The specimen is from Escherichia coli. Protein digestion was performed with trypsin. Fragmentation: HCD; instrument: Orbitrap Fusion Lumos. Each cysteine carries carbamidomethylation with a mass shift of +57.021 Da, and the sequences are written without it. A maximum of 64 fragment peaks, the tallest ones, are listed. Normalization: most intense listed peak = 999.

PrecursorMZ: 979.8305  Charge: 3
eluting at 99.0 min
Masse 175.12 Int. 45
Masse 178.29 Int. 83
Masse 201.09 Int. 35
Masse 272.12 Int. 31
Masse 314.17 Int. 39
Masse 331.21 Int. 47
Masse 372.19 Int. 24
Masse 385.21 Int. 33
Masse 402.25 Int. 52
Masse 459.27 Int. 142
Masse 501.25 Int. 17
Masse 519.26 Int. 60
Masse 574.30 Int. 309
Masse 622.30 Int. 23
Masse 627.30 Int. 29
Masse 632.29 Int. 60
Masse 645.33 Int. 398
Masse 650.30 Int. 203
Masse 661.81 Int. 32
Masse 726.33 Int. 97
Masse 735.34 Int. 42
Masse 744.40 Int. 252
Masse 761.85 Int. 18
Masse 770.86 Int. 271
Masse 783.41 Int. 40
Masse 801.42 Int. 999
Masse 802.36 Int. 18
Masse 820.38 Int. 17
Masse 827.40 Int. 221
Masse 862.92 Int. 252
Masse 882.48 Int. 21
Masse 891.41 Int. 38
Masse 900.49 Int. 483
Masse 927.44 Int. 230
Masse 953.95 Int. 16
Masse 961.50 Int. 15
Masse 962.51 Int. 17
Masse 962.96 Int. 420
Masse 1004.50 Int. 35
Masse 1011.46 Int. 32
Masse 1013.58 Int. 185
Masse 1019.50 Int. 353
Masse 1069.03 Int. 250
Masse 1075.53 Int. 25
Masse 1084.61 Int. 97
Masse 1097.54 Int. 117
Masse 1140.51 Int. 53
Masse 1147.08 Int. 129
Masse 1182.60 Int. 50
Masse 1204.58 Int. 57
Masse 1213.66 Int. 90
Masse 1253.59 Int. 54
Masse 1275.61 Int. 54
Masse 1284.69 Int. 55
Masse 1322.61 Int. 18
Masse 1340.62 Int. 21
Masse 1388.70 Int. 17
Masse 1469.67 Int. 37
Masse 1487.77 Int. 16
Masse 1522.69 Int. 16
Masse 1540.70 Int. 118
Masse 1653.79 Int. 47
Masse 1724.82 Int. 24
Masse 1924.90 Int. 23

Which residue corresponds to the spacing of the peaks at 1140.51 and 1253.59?
Observed difference: 113.08. Matching residue: leucine or isoleucine (L/I). Residue mass: 113.08.

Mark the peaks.
175.12 y1; 201.09 int(EA); 272.12 int(AEA); 314.17 int(EAL); 331.21 y3; 372.19 b5; 385.21 int(EALA); 402.25 y4; 459.27 y5; 501.25 b6-18; 519.26 b6; 574.30 y6; 622.30 a7; 632.29 b7-18; 645.33 y7; 650.30 b7; 744.40 y8; 801.42 y9; 900.49 y10; 1011.46 b10; 1013.58 y11; 1084.61 y12; 1140.51 b11; 1213.66 y13; 1253.59 b12; 1284.69 y14; 1322.61 b13-18; 1340.62 b13; 1469.67 b14; 1522.69 b15-18; 1540.70 b15; 1653.79 b16; 1724.82 b17; 1924.90 b19

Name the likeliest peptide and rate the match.
VGSGAFMPTYELSEALAEAIVGVAN(deam)GAGVR [99%]